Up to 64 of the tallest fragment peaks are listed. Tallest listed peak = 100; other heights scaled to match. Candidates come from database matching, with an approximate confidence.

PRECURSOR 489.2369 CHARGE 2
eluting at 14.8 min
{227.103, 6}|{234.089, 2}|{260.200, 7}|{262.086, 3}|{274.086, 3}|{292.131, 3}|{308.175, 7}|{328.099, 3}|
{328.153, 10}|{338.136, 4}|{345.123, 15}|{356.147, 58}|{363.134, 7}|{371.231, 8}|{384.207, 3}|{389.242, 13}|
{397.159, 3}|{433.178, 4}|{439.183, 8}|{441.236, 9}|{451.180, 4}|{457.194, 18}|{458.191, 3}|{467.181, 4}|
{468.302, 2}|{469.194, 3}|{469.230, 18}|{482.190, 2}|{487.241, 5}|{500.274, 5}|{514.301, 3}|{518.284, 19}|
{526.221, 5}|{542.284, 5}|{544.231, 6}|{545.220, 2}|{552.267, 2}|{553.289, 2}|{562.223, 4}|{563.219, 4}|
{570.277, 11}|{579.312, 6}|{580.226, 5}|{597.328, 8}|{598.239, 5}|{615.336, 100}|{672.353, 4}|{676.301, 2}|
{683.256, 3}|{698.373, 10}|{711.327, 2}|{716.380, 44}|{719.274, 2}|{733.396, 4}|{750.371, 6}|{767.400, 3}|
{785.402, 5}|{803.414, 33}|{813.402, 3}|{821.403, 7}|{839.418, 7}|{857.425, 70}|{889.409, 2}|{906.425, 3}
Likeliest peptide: C[Propionamide]STPEEIK
Match probability: 0.99
Other candidates: n/a
Monoisotopic mass: 976.4535 Da
Precursor mass error: +5.8 ppm
Share of listed intensity explained: 63%
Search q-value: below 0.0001
Source protein: Destrin (DSTN, P60981)
Residues: 23-30
Protein's organism: Homo sapiens
Neutral mass: 976.459 Da
Residues whose order the peaks leave open: I7-K8
Labelled peaks:
{227.103, 6} int. PE|{234.089, 2} a2|{260.200, 7} y2|{262.086, 3} b2|{274.086, 3} n/a|{292.131, 3} n/a|{308.175, 7} y5++|{328.099, 3} n/a|
{328.153, 10} int. TPE|{338.136, 4} int. PEE-H2O|{345.123, 15} b3-H2O|{356.147, 58} int. PEE|{363.134, 7} b3|{371.231, 8} y3-H2O|{384.207, 3} n/a|{389.242, 13} y3|
{397.159, 3} n/a|{433.178, 4} n/a|{439.183, 8} n/a|{441.236, 9} n/a|{451.180, 4} n/a|{457.194, 18} int. TPEE|{458.191, 3} n/a|{467.181, 4} n/a|
{468.302, 2} n/a|{469.194, 3} n/a|{469.230, 18} int. PEEI|{482.190, 2} n/a|{487.241, 5} n/a|{500.274, 5} y4-H2O|{514.301, 3} n/a|{518.284, 19} y4|
{526.221, 5} n/a|{542.284, 5} n/a|{544.231, 6} n/a|{545.220, 2} n/a|{552.267, 2} n/a|{553.289, 2} n/a|{562.223, 4} n/a|{563.219, 4} n/a|
{570.277, 11} n/a|{579.312, 6} n/a|{580.226, 5} n/a|{597.328, 8} y5-H2O|{598.239, 5} n/a|{615.336, 100} y5|{672.353, 4} n/a|{676.301, 2} n/a|
{683.256, 3} n/a|{698.373, 10} y6-H2O|{711.327, 2} n/a|{716.380, 44} y6|{719.274, 2} n/a|{733.396, 4} n/a|{750.371, 6} n/a|{767.400, 3} n/a|
{785.402, 5} y7-H2O|{803.414, 33} y7|{813.402, 3} n/a|{821.403, 7} n/a|{839.418, 7} n/a|{857.425, 70} n/a|{889.409, 2} n/a|{906.425, 3} n/a

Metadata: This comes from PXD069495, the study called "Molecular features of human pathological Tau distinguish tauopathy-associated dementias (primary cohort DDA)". In terms of species, the sample is from Homo sapiens. Sample details: material: cerebral cortex; clinical group: chronic traumatic encephalopathy; extract: sarkosyl-insoluble fraction. The proteins were cleaved with trypsin. Spectra were acquired on timsTOF Pro.